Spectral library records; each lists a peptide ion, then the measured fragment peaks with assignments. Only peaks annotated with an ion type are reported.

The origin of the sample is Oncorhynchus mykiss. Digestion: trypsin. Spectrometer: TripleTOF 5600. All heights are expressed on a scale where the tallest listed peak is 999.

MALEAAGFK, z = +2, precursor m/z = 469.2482
```
203.086 -> 215 b2+
294.180 -> 86 y2+
316.173 -> 107 b3+
351.207 -> 216 y3+
422.241 -> 150 y4+
493.277 -> 281 y5+
604.316 -> 177 y6-H2O+
622.329 -> 221 y6+
735.401 -> 999 y7+
806.442 -> 802 y8+
```
Probability: 0.90